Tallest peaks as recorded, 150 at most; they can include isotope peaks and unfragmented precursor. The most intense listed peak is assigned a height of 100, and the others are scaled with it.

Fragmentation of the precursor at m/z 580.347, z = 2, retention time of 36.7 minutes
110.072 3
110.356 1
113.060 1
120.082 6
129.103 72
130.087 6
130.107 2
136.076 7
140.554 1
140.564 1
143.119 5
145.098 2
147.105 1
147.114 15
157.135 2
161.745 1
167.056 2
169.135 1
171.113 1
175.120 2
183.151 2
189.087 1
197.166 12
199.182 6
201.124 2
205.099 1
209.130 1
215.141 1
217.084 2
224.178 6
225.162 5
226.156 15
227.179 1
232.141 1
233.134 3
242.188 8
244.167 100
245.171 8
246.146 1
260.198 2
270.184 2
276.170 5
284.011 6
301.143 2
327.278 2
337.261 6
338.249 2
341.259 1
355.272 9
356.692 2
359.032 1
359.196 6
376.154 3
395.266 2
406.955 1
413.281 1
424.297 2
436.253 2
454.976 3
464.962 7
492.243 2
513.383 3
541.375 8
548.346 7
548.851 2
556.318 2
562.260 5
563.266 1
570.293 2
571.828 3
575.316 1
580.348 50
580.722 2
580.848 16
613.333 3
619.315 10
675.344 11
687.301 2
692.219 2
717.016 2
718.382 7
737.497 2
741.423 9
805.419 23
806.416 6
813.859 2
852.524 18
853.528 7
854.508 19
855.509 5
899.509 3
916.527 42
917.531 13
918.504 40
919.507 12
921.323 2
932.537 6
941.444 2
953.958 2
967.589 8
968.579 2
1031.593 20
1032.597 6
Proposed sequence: KLLSVLM[+15.9949]DPK (prob. 99%)
Mods: oxidation on M7
Monoisotopic mass: 1158.6682 Da
Protein: Rho GTPase-activating protein 26 (ARHGAP26, Q9UNA1)
Position in protein: 422-431
Residues the ladder does not order: L6-M7
Identified fragments: y1-H2O+ at 129.103, y1-NH3+ at 130.087, y1-H2O+ isotope at 130.107, y1+ at 147.114, int(LL-CO) at 199.182, int(LS) at 201.124, b2-H2O+ at 224.178, b2-NH3+ at 225.162, y2-H2O+ at 226.156, int(LL) at 227.179, b2+ at 242.188, y2+ at 244.167, y2+ isotope at 245.171, a3+ at 327.278, b3-H2O+ at 337.261, b3-NH3+ at 338.249, b3+ at 355.272, y3+ at 359.196, int(LM[+15.9949]D) at 376.154, int(LLSV) at 413.281, b4-H2O+ at 424.297, a5+ at 513.383, b5+ at 541.375, prec-CH4SO++ at 548.346, prec-CH4SO++ isotope at 548.851, prec-NH3++ at 571.828, prec++ at 580.348, prec++ isotope at 580.848, y5+ at 619.315, y6+ at 718.382, b7-CH4SO+ at 737.497, y7-CH4SO+ at 741.423, y7+ at 805.419, y7+ isotope at 806.416, b8-CH4SO+ at 852.524, b8-CH4SO+ isotope at 853.528, y8-CH4SO+ at 854.508, y8-CH4SO+ isotope at 855.509, b8+ at 916.527, b8+ isotope at 917.531, y8+ at 918.504, y8+ isotope at 919.507, y9-CH4SO+ at 967.589, y9+ at 1031.593, y9+ isotope at 1032.597

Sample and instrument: The sample comes from Homo sapiens. Fragmentation technique: HCD.